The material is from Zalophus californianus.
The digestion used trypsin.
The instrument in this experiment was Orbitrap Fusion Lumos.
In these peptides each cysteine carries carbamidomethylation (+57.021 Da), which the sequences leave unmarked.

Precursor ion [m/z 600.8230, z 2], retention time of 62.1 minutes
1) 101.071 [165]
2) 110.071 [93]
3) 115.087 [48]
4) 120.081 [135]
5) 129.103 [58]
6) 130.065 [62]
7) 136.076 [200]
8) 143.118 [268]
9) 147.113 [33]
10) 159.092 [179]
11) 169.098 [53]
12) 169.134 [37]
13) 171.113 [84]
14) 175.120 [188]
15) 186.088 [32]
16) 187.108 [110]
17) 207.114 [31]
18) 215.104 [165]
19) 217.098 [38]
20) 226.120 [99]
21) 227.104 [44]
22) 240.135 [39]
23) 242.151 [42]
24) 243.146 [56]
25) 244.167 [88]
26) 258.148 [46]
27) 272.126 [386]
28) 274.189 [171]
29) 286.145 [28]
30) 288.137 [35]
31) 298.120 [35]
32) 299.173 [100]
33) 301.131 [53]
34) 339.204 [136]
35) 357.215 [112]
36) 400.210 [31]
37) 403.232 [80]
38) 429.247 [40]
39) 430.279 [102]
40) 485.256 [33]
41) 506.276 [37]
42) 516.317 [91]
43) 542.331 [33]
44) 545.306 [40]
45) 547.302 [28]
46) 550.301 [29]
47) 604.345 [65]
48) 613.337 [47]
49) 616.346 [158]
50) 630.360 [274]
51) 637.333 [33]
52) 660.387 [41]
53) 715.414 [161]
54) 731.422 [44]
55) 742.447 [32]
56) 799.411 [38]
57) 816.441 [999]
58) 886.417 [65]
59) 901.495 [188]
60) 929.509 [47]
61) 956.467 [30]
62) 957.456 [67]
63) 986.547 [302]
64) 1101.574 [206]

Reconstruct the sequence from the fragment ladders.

A neutral mass of 1199.631 Da follows from the precursor at m/z 600.8230 with charge 2+.

In the y series, reading runs from the C-terminus and begins at water plus a proton (19.018):
y1 175.120: +156.102 = R
y2 274.189: +99.069 = V
y3 403.232: +129.043 = E
y4 516.317: +113.085 = L/I
y5 630.360: +114.043 = N
y6 816.441: +186.081 = W
y8 986.547: +170.106 = a mass that would fit A + V, or G + L/I
y9 1101.574: +115.027 = D
Interval from the last y ion to the full peptide (MH+): 99.06 = V

b series, read from the N-terminus, starting from a proton (1.007):
b2 215.104: +214.097 = a mass that would fit D + V
b3 272.126: +57.022 = G

Given the precursor mass, the b ion at 272.126 and the y ion at 816.441 break bonds that are 113.08 apart: L/I

The matched peptide is VDGIWNLEVR, calculated mass 1199.630 Da. The ladders do not distinguish L from I.

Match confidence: confident
Labelled peaks: internal GI-CO 143.118; imm(W) 159.092; internal GI 171.113; y1 175.120; a2 187.108; b2 215.104; b3 272.126; y2 274.189; internal WN 301.131; y6-NH3^2+ 400.210; y3 403.232; y4 516.317; y5-NH3 613.337; y5 630.360; y6-NH3 799.411; y6 816.441; y8 986.547; y9 1101.574